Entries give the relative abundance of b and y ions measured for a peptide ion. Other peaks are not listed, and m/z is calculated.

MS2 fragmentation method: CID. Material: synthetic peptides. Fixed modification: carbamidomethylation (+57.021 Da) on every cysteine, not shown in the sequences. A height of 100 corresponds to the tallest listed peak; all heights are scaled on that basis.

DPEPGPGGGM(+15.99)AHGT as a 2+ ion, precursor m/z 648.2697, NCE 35
213.087:4% b(2)
314.146:4% y(3)
342.130:31% b(3)
385.183:1% y(4)
400.671:8% y(9)^2+
429.182:13% y(10)^2+
477.709:94% y(11)^2+
496.204:5% b(5)
532.218:1% y(5)
542.230:13% y(12)^2+
560.230:13% b(12)^2+
589.240:12% y(6)
590.756:7% y(13)^2+
703.283:3% y(8)
707.299:1% b(8)
800.336:11% y(9)
857.357:5% y(10)
911.356:1% b(10)
954.410:100% y(11)
982.393:1% b(11)
1083.452:2% y(12)

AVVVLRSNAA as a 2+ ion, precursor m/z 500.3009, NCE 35
161.092:3% y(2)
171.113:10% b(2)
270.181:15% b(3)
275.135:1% y(3)
362.167:7% y(4)
365.714:1% y(7)^2+
369.250:14% b(4)
415.248:32% y(8)^2+
420.259:9% b(8)^2+
455.777:100% b(9)^2+
464.782:9% y(9)^2+
482.334:28% b(5)
518.268:19% y(5)
631.352:29% y(6)
638.435:13% b(6)
725.467:4% b(7)
730.421:29% y(7)
829.489:33% y(8)
839.510:13% b(8)
910.547:2% b(9)

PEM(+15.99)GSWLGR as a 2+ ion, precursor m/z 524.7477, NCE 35
175.119:3% y(1)
227.103:38% b(2)
232.140:23% y(2)
345.224:16% y(3)
374.138:26% b(3)
411.700:7% y(7)^2+
431.159:4% b(4)
476.221:7% y(8)^2+
518.192:5% b(5)
531.304:18% y(4)
618.336:12% y(5)
675.357:65% y(6)
704.271:4% b(6)
817.355:7% b(7)
822.393:100% y(7)
874.376:1% b(8)
951.435:19% y(8)

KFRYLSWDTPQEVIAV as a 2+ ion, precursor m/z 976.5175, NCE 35
432.272:2% b(3)
548.782:1% b(8)^2+
595.335:3% b(4)
599.306:1% b(9)^2+
647.833:2% b(10)^2+
658.377:2% y(6)
708.419:9% b(5)
711.862:4% b(11)^2+
755.430:11% y(7)
776.383:16% b(12)^2+
795.451:7% b(6)
825.917:40% b(13)^2+
838.936:4% y(14)^2+
856.477:11% y(8)
882.459:100% b(14)^2+
912.470:49% y(15)^2+
917.978:51% b(15)^2+
981.531:4% b(7)
1096.557:34% b(8)
1157.584:2% y(10)
1197.605:14% b(9)
1244.616:2% y(11)
1294.658:1% b(10)
1422.716:3% b(11)
1551.759:3% b(12)
1650.828:2% b(13)

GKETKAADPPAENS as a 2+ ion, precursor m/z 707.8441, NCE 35
517.225:2% y(5)
544.309:4% b(5)
598.301:4% b(12)^2+
614.278:100% y(6)
615.346:35% b(6)
655.323:7% b(13)^2+
686.383:8% b(7)
729.305:2% y(7)
801.410:86% b(8)
1066.553:2% b(11)
1100.522:2% y(11)
1195.595:2% b(12)